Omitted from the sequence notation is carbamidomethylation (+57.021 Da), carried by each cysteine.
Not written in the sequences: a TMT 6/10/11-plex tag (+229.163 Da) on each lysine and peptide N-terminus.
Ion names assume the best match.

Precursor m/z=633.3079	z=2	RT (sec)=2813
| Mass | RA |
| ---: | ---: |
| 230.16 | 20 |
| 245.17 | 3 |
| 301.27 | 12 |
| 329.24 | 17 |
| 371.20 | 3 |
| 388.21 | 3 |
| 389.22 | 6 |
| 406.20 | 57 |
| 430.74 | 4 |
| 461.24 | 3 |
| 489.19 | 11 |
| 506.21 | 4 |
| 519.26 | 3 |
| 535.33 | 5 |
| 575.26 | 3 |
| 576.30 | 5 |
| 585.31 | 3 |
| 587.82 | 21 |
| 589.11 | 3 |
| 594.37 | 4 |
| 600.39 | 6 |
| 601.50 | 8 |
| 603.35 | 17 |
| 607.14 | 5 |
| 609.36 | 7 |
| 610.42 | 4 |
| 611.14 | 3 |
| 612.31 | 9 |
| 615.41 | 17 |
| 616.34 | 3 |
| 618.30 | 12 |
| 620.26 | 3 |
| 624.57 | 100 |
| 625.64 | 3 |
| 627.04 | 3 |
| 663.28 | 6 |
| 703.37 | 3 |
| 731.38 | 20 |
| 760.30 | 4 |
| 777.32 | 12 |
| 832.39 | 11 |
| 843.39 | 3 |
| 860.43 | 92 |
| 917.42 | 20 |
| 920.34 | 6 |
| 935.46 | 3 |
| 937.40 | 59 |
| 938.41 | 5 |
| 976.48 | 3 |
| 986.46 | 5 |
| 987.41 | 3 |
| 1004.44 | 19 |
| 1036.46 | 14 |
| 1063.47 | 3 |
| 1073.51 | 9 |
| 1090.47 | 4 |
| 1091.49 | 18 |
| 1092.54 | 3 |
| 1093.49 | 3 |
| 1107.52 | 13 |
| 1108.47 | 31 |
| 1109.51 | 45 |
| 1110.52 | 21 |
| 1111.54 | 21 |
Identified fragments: y4 at 406.20, y5 +E at 535.33, y6 +Q at 663.28, y7 +N at 777.32, y8 +C at 937.40, b1 +V at 329.24, b2 +C at 489.19, b3 +N at 603.35, b4 +Q at 731.38, b5 +E at 860.43, b6 +G at 917.42, b7 +S at 1004.44, b8 +S at 1091.49, y2-NH3 at 245.17, y4-H2O at 388.21, y7-NH3 at 760.30, y8-NH3 at 920.34, b3-H2O at 585.31, b5-NH3 at 843.39, b7-H2O at 986.46, b8-H2O at 1073.51, a1 at 301.27, a2 at 461.24, a3 at 575.26, a4 at 703.37, a5 at 832.39, a7 at 976.48, a8 at 1063.47, p-H2O++ at 624.57, y8 M+1 at 938.41, b8 M+1 at 1092.54
Possible sequences: {"VCNQEGSSR": 0.99}
Precursor mass error: -1.6 ppm; Explained intensity: 63%; Backbone bonds with an ion: 8 of 8; Precursor neutral mass: 1264.601 Da

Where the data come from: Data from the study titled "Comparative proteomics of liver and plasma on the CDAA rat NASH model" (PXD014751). Sample species: Rattus norvegicus. Protease: trypsin. Fragmentation by CID; spectra measured on Orbitrap Fusion Lumos. MS2 resolution: low (0.5 m/z tolerance).